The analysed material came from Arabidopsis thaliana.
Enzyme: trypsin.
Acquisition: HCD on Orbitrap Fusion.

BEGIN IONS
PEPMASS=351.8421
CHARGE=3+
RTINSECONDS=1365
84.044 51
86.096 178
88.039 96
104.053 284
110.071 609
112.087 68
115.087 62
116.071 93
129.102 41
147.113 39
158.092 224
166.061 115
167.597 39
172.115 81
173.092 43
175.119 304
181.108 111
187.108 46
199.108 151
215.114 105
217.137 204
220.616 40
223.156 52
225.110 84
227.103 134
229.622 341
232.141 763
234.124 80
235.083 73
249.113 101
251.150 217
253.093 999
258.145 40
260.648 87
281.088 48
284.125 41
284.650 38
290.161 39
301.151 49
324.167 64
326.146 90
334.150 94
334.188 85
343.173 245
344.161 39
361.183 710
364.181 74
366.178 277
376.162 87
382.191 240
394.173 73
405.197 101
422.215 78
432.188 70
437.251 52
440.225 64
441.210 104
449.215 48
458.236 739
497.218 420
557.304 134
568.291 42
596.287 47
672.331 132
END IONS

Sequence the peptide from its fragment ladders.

The precursor m/z of 351.8421 at charge 3+ translates to a neutral mass of 1052.504 Da.

With water plus a proton (19.018) as the starting point, the y ladder from the C-terminus reads:
y1 175.119: +156.101 = R
y2 232.141: +57.022 = G
y3 361.183: +129.042 = E
y4 458.236: +97.053 = P
y5 557.304: +99.068 = V
y6 672.331: +115.027 = D
Last y ion to whole peptide (MH+): 381.18 = a gap (residues unknown)

b ions, from the N-terminus, starting at a proton (1.007):
b? 382.191: +381.184 = a gap (residues unknown)
b? 497.218: +115.027 = D
b? 596.287: +99.069 = V

So far the sequence reads (381.184 Da)DVPEGR, with masses in place of the unread parts.

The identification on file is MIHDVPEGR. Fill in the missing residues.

381.184 = MIH (calculated 381.183)
Its calculated mass is 1052.507 Da, and the precursor gives 1052.504.

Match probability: 99%
Fragment matches: 175.119 (y1) | 232.141 (y2) | 361.183 (y3) | 458.236 (y4) | 229.622 (y4²⁺) | 557.304 (y5) | 672.331 (y6) | 405.197 (y7²⁺) | 382.191 (b3) | 497.218 (b4) | 249.113 (b4²⁺) | 596.287 (b5) | 158.092 (y1-NH3) | 215.114 (y2-NH3) | 343.173 (y3-H2O) | 440.225 (y4-H2O) | 441.210 (y4-NH3) | 220.616 (y4-H2O²⁺) | 364.181 (b3-H2O) | 217.137 (a2) | 568.291 (a5) | 199.108 (PE-CO internal) | 223.156 (IH-CO internal) | 227.103 (PE internal) | 251.150 (IH internal) | 253.093 (HD internal) | 284.125 (PEG internal) | 366.178 (IHD internal) | 449.215 (HDVP internal) | 84.044 (E-H2O immonium) | 86.096 (L/I immonium) | 88.039 (D immonium) | 104.053 (M immonium) | 110.071 (H immonium) | 112.087 (R-NH3 immonium)